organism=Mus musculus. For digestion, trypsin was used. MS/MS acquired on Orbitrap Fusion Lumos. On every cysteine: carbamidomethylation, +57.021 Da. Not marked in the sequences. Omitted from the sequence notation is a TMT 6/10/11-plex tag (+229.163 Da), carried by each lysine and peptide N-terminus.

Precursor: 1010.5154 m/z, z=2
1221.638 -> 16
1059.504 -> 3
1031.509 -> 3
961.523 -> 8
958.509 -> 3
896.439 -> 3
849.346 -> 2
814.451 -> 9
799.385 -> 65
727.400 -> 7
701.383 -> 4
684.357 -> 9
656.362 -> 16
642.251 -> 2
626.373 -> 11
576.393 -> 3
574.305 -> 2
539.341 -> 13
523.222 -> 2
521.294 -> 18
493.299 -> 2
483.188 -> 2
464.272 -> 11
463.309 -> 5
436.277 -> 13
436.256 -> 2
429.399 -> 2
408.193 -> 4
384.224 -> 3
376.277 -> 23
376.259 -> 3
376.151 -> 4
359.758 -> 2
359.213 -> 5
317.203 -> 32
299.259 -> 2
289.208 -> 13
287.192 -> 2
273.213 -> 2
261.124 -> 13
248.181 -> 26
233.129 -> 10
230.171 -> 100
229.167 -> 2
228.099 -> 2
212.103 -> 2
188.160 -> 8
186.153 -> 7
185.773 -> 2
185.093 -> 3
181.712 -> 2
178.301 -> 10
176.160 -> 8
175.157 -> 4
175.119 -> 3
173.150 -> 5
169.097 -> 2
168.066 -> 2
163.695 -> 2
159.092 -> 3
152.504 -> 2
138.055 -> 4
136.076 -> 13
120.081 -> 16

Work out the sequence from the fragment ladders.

Precursor: m/z 1010.5154; charge: 2+; neutral mass: 2019.016 Da.

The y ions, taken from the C-terminus, build up from water plus a proton (19.018):
y1 376.277: +357.259 = K(+229.16)
y2 539.341: +163.064 = Y
y3 626.373: +87.032 = S
y5 814.451: +188.078 = possibly G + M, or S + T
y6 961.523: +147.072 = F
y8 1221.638: +260.115 = possibly L/I + M(+15.99), or P + Y
The gap from the last y ion to the whole peptide (MH+) is 798.39, which corresponds to a stretch that the mass alone does not identify

b-ion series, N-terminus onward, starting at 1.007 (a proton):
b1 317.203: +316.196 = S with the terminal +229.16
b2 464.272: +147.069 = F
b3 521.294: +57.022 = G
b4 684.357: +163.063 = Y
b5 799.385: +115.028 = D
b6 896.439: +97.054 = P
b7 1059.504: +163.065 = Y

Result: SFGYDPYF<gap 188.078>SYK, incomplete where a mass is shown.

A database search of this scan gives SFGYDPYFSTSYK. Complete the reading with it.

ST accounts for the 188.078 gap (calc. 188.080).
Calculated mass 2019.003 Da; observed 2019.016 Da.

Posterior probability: 0.99
Ions assigned: 230.171: tag ion, 799.385: b5, 317.203: b1, 376.277: y1, 521.294: b3, 120.081: imm F, 656.362: a4, 1221.638: y8, 539.341: y2, 136.076: imm Y, 261.124: int PY, 289.208: a1, 436.277: a2, 464.272: b2, 626.373: y3, 233.129: int PY-CO, 814.451: y5, 684.357: b4, 961.523: y6, 376.151: int YDP, 408.193: int PYF, 1031.509: a7, 1059.504: b7, 896.439: b6, 523.222: int DPYF, 493.299: a3, 483.188: int FGYD